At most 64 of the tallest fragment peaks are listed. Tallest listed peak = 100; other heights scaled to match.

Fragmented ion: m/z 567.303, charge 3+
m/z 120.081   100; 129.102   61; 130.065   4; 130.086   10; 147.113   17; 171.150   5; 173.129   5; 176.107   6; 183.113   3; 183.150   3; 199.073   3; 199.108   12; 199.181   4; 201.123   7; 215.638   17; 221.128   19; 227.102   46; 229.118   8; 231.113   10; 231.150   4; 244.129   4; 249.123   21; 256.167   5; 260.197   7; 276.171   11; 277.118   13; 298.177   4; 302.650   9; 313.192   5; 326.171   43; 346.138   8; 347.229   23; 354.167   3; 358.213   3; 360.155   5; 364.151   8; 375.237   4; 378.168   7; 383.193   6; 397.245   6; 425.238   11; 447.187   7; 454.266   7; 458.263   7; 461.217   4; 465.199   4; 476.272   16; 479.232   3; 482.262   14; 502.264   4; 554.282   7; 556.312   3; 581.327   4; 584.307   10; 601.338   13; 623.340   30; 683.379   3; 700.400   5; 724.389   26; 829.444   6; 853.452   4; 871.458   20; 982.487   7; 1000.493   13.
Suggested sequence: FKPEVVEFTFESIK - 99%
Modifications: none; Theoretical neutral mass: 1698.8869 Da; Explained intensity: 83%; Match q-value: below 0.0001; From protein: Protein disulfide-isomerase (EmuJ_000094600, A0A087VY02); Neutral mass: 1698.887 Da; Order taken from the database: F1-K2, P3-E4
Interpreted peaks:
  120.081 F immonium
  129.102 y(1)-H2O
  227.102 int PE
  326.171 int PEV
  623.340 y(5)
  724.389 y(6)
  347.229 y(3)
  249.123 int FT
  871.458 y(7)
  221.128 int FT-CO
  147.113 y(1)
  476.272 y(4)
  1000.493 y(8)
  277.118 int EF
  601.338 b(5)
  199.108 int PE-CO
  425.238 int PEVV
  276.171 b(2)
  231.113 int FT-H2O
  130.086 y(1)-NH3
  584.307 b(5)-NH3
  346.138 int FES-H2O
  364.151 int FES
  229.118 int EV
  201.123 int SI
  378.168 int EFT
  458.263 y(4)-H2O
  260.197 y(2)
  454.266 int KPEV
  554.282 int PEVVE
  982.487 y(8)-H2O
  829.444 b(7)
  173.129 int SI-CO
  700.400 b(6)
  360.155 int EFT-H2O
  502.264 b(4)
  465.199 int TFES
  853.452 y(7)-H2O
  183.113 int SI-H2O
  683.379 b(6)-NH3

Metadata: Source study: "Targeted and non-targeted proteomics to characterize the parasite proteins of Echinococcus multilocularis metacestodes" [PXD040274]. Sample: Echinococcus multilocularis. Sample details: material: metacestode vesicle tissue; method: nanoLC C18, Q Exactive, data-dependent label-free. Peptides were produced with trypsin as the protease. MS2 fragmentation method: HCD.